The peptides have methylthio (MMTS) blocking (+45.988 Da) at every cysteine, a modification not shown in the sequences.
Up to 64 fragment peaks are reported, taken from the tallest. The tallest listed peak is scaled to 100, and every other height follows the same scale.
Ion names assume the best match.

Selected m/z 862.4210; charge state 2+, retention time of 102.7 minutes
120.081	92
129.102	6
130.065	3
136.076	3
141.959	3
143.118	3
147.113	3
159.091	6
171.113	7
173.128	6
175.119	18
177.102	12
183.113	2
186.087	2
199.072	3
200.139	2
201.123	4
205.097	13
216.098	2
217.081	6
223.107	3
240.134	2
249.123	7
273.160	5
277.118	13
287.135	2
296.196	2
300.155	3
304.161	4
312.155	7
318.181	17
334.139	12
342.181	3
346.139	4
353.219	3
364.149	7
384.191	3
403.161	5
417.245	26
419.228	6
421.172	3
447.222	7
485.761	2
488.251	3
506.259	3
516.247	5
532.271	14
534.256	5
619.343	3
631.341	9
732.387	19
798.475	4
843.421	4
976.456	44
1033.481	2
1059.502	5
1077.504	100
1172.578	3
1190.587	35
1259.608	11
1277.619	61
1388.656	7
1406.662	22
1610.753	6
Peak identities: y1+ = 175.119, y2+ = 304.161, y3+ = 417.245, y4+ = 532.271, y5+ = 631.341, y6+ = 732.387, y8+ = 976.456, y9+ = 1077.504, y10+ = 1190.587, y11+ = 1277.619, y12+ = 1406.662, y14+ = 1610.753, b2+ = 171.113, b3+ = 318.181, b4+ = 447.222, b5+ = 534.256, y2-NH3+ = 287.135, y7-H2O+ = 843.421, y9-H2O+ = 1059.502, y10-H2O+ = 1172.578, y11-H2O+ = 1259.608, y12-H2O+ = 1388.656, b5-H2O+ = 516.247, a2+ = 143.118, a4+ = 419.228, a5+ = 506.259, SL-CO internal = 173.128, GF-CO internal = 177.102, SL-H2O internal = 183.113, ES-H2O internal = 199.072, SL internal = 201.123, GF internal = 205.097, ES internal = 217.081, FE-CO internal = 249.123, FE internal = 277.118, GFE internal = 334.139, FES-H2O internal = 346.139, FES internal = 364.149, GFES internal = 421.172, imm(F) = 120.081
First choice: LGFESLTDETVDLER
Probability correct: 0.99
Molecular formula: C74H118N18O29
Monoisotopic mass: 1722.8312 Da
Share of listed intensity explained: 88%
Bond coverage: 13 of 14
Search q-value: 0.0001
Source protein: Plasma membrane ATPase (AXG93_3856s1110, A0A176VXJ0)
Residues: 9-23
Order not fixed by the main ion series: D8-E9

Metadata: Taxonomy: Marchantia polymorpha. The enzyme used for digestion was trypsin. The measurements used Orbitrap Exploris 480 as the mass spectrometer and HCD for fragmentation.